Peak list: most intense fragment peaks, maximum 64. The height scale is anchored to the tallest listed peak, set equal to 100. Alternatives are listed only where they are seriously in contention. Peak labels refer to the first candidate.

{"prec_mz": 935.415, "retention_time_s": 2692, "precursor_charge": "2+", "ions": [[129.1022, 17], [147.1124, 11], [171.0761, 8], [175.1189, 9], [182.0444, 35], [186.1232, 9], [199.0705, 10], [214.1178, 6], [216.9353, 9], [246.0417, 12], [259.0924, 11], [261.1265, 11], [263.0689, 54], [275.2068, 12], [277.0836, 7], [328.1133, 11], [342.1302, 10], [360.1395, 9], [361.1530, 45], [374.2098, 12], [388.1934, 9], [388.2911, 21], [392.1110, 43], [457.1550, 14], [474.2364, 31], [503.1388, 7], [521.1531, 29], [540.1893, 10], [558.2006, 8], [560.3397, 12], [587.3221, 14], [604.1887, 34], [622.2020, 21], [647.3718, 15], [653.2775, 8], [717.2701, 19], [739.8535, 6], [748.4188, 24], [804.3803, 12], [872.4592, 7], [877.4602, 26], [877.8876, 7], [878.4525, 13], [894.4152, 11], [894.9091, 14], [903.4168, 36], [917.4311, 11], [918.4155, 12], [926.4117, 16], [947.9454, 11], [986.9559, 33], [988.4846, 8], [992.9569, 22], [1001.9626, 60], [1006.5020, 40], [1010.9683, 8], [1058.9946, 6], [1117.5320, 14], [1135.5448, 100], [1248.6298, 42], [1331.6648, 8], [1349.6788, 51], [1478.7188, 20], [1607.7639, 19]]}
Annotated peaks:
ion	m/z
y1	147.1124
y2	275.2068
y3	388.2911
y5	560.3397
y6	647.3718
y7	748.4188
y8	877.4602
y9	1006.5020
y10	1135.5448
y11	1248.6298
y12	1349.6788
y13	1478.7188
y14	1607.7639
y14^2	804.3803
b2	263.0689
b3	392.1110
b4	521.1531
b5	622.2020
y1-H2O	129.1022
y9-H2O	988.4846
y10-H2O	1117.5320
y12-H2O	1331.6648
b2-CH4SO	199.0705
b3-CH4SO	328.1133
b4-CH4SO	457.1550
b4-H2O	503.1388
b5-CH4SO	558.2006
b5-H2O	604.1887
b6-H2O	717.2701
prec-CH4SO^2	903.4168
prec-H2O^2	926.4117
int. EE	259.0924
int. M[+15.9949]E	277.0836
int. EET-H2O	342.1302
int. EET	360.1395
Suggested sequence: DM[+15.9949]EETIEEETSGDLKK (prob. 0.99)
Modified residues: oxidation on M2
Formula: C75H124N18O35S
Calculated monoisotopic mass: 1868.8197 Da
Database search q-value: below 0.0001
From protein: Annexin A13 (Anxa13, Q99JG3)
Protein positions: 220-235
Species: Mus musculus
Neutral mass: 1868.815 Da
Order not fixed by the main ion series: D1-M2, G12-D13

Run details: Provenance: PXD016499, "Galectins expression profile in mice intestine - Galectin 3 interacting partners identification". This one is from Mus musculus. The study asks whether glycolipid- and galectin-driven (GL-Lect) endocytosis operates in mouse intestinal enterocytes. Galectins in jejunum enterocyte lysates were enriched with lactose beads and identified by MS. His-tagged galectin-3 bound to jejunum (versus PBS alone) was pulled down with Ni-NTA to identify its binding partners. Sample details: strain: C57BL/6; material: jejunum enterocytes. Protease used: trypsin. How were the ions fragmented? By HCD.